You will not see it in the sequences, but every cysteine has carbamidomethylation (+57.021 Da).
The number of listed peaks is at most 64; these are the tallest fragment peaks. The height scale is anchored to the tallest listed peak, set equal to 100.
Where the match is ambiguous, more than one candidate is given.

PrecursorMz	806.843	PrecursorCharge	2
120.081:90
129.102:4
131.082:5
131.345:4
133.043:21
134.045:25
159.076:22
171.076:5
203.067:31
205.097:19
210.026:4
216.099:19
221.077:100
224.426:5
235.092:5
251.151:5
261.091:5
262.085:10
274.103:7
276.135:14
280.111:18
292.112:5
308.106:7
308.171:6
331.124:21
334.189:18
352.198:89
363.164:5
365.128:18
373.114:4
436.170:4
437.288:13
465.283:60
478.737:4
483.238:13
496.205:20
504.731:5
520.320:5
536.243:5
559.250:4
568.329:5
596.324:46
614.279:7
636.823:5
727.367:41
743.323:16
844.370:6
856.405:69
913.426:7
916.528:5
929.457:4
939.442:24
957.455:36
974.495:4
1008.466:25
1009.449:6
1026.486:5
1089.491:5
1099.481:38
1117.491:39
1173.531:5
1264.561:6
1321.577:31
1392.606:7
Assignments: 134.045 -> y1 | 221.077 -> y2 | 292.112 -> y3 | 496.205 -> y5 | 352.198 -> b3 | 465.283 -> b4 | 596.324 -> b5 | 727.367 -> b6 | 856.405 -> b7 | 957.455 -> b8 | 1117.491 -> b9 | 559.250 -> b9²⁺ | 1264.561 -> b10 | 1321.577 -> b11 | 1392.606 -> b12 | 203.067 -> y2-H2O | 274.103 -> y3-H2O | 331.124 -> y4-H2O | 334.189 -> b3-H2O | 939.442 -> b8-H2O | 1099.481 -> b9-H2O | 437.288 -> a4 | 568.329 -> a5 | 929.457 -> a8 | 1089.491 -> a9 | 131.082 -> int(AS-CO) | 159.076 -> int(AS) | 205.097 -> int(FG) | 216.099 -> int(GAS) | 251.151 -> int(HI) | 261.091 -> int(ME) | 262.085 -> int(TC) | 276.135 -> int(FGA) | 280.111 -> int(CF-CO) | 308.106 -> int(CF) | 363.164 -> int(FGAS) | 365.128 -> int(CFG) | 483.238 -> int(THIM) | 120.081 -> F immonium | 133.043 -> C(cam) immonium
Match: ITHIMMETCFGASD 99%
PTMs: only the fixed ones; Calculated monoisotopic mass: 1611.6731 Da; Bonds covered: 11 of 13; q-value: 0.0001; From protein: Glutamine synthetase (BJF96_g1685, A0A2J8CCT8); Taxon: Verticillium dahliae

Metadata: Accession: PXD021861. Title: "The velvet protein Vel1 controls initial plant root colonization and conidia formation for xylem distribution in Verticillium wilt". The sample comes from Verticillium dahliae JR2. The sample: strain: JR2; material: mycelium; medium: potato dextrose medium; time: 72 h growth; extract: GFP-Trap affinity pull-down. Proteolysis was carried out with trypsin. Instrument = Q Exactive HF. Fragments with a clear isotope pattern were recalculated as singly charged ions.